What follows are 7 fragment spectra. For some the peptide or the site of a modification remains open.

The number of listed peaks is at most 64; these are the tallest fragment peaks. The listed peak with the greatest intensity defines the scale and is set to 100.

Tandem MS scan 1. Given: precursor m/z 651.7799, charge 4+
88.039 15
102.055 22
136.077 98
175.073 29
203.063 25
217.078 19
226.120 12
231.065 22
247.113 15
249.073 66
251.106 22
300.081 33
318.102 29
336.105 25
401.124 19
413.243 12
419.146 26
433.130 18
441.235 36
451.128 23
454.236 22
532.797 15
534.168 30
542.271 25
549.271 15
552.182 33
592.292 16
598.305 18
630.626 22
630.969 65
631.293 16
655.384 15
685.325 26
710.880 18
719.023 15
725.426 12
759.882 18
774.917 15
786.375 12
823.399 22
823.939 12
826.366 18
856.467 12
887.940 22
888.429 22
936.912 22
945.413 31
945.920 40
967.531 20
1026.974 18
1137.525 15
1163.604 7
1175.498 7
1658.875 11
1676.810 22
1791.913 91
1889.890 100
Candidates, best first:
1. RFHTLS(+79.97)GGKPQVEGAEDYTDSDD, uncertain, 45%
2. RFHT(+79.97)LSGGKPQVEGAEDYTDSDD, outside chance, 25%
3. RFHTLSGGKPQVEGAEDY(+79.97)TDSDD, outside chance, 20%
The site of the modification is ambiguous.
Peak identities (best match):
y2 +DD 249.07
y3 +S 336.11
y4 +D 451.13
y5 +T 552.18
b3 +RFH 441.24
b5 +TL 655.38
b15 2+ 823.40
b15 3+ 549.27
b16 3+ +E 592.29
b17 +D 1889.89
b17 2+ 945.41
b17 3+ 630.63
b18 2+ +Y 1026.97
y2-H2O 231.07
y4-H2O 433.13
y5-H2O 534.17
y22-H3PO4 2+ 1175.50
b17-H3PO4 1791.91
b17-NH3 2+ 936.91
a3 413.24
internal-PQ 226.12
internal-TDSD 419.15
imm. D 88.04
imm. E 102.06
imm. Y 136.08
b17 2+ isotope 945.92

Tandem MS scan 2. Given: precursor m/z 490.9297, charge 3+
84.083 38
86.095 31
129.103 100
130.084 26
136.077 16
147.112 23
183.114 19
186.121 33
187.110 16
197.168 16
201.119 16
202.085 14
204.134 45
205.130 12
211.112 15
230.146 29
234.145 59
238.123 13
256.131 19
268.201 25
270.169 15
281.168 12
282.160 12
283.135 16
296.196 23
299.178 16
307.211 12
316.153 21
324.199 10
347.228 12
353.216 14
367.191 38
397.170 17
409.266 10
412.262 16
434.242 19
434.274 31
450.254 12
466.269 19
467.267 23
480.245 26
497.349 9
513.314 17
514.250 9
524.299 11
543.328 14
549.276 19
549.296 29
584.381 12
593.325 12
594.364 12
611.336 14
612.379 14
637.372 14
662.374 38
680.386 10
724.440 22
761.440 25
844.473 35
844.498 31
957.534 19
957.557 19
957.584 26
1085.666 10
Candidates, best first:
1. VSTKLT(+79.97)VLDSLSK, secure, 98%
Monoisotopic mass: 1469.7742 Da; Share of listed intensity explained: 34%
Peak identities:
y1 +K 147.11
y2 +S 234.15
y3 +L 347.23
y5 +DS 549.30
y6 +L 662.37
y7 +V 761.44
b2 +VS 187.11
y1-H2O 129.10
y1-NH3 130.08
y8-H3PO4 844.47
y9-H3PO4 957.56
y10-H3PO4 1085.67
y10-H3PO4 2+ 543.33
y12-H3PO4 2+ 637.37
b6-H3PO4 612.38
imm. L/I 86.10

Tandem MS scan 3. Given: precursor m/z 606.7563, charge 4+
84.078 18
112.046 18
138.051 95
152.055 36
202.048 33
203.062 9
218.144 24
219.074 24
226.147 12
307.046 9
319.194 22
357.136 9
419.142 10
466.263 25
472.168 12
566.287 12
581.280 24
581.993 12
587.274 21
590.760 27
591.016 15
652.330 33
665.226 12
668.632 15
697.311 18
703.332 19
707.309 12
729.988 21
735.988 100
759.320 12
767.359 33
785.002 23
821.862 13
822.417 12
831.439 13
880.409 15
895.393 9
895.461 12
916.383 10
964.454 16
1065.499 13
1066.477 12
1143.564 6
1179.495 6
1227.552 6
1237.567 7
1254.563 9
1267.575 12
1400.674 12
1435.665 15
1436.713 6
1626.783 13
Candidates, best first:
1. AM(+15.99)SDDEPKQDKTS(+79.97)QDADFTAK, favoured, 80%
2. AM(+15.99)SDDEPKQDKT(+79.97)SQDADFTAK, outside chance, 15%
The site of the modification is ambiguous.
Peak identities (best match):
y3 +TAK 319.19
y4 +F 466.26
y6 +AD 652.33
y7 +D 767.36
y15 2+ 880.41
y15 3+ 587.27
y17 3+ +DE 668.63
y19 3+ +SD 735.99
y20 3+ +M(+15.99) 785.00
b6 665.23
y9-H3PO4 964.45
y10-H3PO4 1065.50
y13-NH3 2+ 759.32
precursor-CH4SO 4+ 590.76
precursor-CH4SO 4+ isotope 591.02

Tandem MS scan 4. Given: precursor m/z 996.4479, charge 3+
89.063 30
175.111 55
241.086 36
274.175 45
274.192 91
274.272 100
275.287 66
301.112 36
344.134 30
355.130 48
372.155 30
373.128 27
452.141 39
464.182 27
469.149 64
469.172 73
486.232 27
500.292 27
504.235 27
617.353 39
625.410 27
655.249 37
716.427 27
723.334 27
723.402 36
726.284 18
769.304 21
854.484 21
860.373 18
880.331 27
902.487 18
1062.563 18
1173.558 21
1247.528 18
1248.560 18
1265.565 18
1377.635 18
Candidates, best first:
1. (-17.03)-QGDQGWQDEVLMIQEGQC(+57.02)WVIDDVR, uncertain, 60%
2. other, uncertain, 40%
Peak identities:
y2 +VR 274.19
y4 +DD 504.24
y7 +WVI 902.49
b5 469.17
b6 +W 655.25
y4-H2O 486.23
y9-NH3 1173.56
b5-NH3 452.14
b8-H2O 880.33

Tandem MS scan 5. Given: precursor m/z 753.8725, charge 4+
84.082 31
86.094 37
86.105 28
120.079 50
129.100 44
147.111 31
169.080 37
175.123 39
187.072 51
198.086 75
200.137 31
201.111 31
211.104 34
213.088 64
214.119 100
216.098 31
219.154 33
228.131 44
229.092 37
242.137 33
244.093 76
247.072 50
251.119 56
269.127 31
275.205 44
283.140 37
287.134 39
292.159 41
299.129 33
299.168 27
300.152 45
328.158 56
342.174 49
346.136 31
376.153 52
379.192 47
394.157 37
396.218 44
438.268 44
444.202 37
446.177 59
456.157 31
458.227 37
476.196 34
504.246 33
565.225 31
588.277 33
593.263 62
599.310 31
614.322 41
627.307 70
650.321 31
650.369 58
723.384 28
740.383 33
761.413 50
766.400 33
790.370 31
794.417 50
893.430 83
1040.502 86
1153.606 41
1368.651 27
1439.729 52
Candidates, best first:
1. VNNIGEIAAAGADMFVAGSAIFDQPDYKK, probable, 90%
Monoisotopic mass: 3011.4699 Da; Share of listed intensity explained: 45%
Peak identities:
y1 +K 147.11
y2 +K 275.21
y3 +Y 438.27
y7 893.43
y8 +F 1040.50
y9 +I 1153.61
y12 +GSA 1368.65
y13 +A 1439.73
b2 +VN 214.12
b3 +N 328.16
b6 +IGE 627.31
b7 +I 740.38
y1-H2O 129.10
b8-NH3 794.42
a6 599.31
internal-AGS-H2O 198.09
internal-AGS 216.10
internal-VAG 228.13
internal-GAD 244.09
internal-AGSA 287.13
internal-IGE 300.15
internal-NNI 342.17
internal-IFDQ 504.25
imm. L/I 86.09
imm. F 120.08

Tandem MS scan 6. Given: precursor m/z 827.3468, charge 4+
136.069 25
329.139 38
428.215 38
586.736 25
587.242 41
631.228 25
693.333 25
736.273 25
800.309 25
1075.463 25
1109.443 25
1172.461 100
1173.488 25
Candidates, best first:
1. DNVVY(+79.97)FPNTASC(+57.02)GTATAVSVPC(+57.02)M(+15.99)FSDM(+15.99)PR, outside chance, 25%
2. DNVVYFPNTAS(+79.97)C(+57.02)GTATAVSVPC(+57.02)M(+15.99)FSDM(+15.99)PR, outside chance, 10%
3. DNVVYFPNTASC(+57.02)GTATAVS(+79.97)VPC(+57.02)M(+15.99)FSDM(+15.99)PR, outside chance, 10%
4. DNVVYFPNT(+79.97)ASC(+57.02)GTATAVSVPC(+57.02)M(+15.99)FSDM(+15.99)PR, outside chance, 5%
5. other, uncertain, 50%
The site of the modification is ambiguous.
Peak identities (best match):
y9 1172.46
y9 2+ 586.74
b3 +DNV 329.14
b4 +V 428.22
b6-H2O 800.31

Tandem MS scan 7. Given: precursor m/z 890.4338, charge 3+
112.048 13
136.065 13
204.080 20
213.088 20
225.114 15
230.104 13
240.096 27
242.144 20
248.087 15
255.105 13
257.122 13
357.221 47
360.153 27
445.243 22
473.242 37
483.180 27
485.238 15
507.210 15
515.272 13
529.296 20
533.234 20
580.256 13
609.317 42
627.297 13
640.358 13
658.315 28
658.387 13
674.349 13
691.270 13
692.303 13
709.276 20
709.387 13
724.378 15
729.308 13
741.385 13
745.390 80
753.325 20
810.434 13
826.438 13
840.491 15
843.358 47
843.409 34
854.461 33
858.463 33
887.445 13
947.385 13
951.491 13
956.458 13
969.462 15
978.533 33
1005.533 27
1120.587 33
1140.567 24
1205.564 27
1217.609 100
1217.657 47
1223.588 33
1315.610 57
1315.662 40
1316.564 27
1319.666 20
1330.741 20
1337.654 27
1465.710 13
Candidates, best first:
1. IQQQQDIDNGTLPDFISET(+79.97)ASIR, uncertain, 45%
2. IQQQQDIDNGTLPDFISETAS(+79.97)IR, uncertain, 45%
The site of the modification is ambiguous.
Peak identities (best match):
y5 627.30
y7 +SE 843.36
y8 +I 956.46
y11 +PDF 1315.61
y11 2+ 658.32
b7 854.46
b8 +D 969.46
y3-H2O 357.22
y7-H3PO4 745.39
y8-H3PO4 858.46
y9-H3PO4 1005.53
y10-H3PO4 1120.59
y11-H3PO4 1217.61
y11-H3PO4 2+ 609.32
y12-H3PO4 1330.74
y21-H2O 2+ 1205.56
b11-H2O 1223.59
b12-NH3 1337.65
internal-LPDF 473.24
internal-QQDI 485.24

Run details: The sample was prepared from Escherichia coli. Protein digestion was performed with trypsin. Instrument for these spectra: TripleTOF 5600.